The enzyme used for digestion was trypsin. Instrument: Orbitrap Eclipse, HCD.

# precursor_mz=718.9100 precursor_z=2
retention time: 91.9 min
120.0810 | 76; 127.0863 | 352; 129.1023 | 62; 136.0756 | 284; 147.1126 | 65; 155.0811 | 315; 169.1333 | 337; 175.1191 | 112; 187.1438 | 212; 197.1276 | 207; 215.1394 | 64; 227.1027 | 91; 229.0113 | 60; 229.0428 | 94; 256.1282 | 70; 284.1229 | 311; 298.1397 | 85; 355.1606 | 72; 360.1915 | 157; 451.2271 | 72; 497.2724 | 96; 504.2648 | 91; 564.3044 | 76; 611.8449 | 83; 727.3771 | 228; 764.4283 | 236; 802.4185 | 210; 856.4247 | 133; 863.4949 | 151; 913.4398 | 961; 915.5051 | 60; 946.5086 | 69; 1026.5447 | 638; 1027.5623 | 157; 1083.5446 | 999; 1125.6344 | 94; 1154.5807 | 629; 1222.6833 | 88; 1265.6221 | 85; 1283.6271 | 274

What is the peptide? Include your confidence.
TLPVYVSFVQVGK, 99%

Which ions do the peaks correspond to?
immonium F	120.08
y1-H2O	129.10
immonium Y	136.08
y1	147.11
a2	187.14
b2-H2O	197.13
b2	215.14
internal-PVY	360.19
y11++	611.84
y7	764.43
y8	863.49
y10	1125.63
y11	1222.68
Another precursor seems to contribute: HHITIAEIYETELVDIEK, 3+, precursor 718.37. Ions: y4 504.26, b7 802.42, b8 915.51, y8 946.51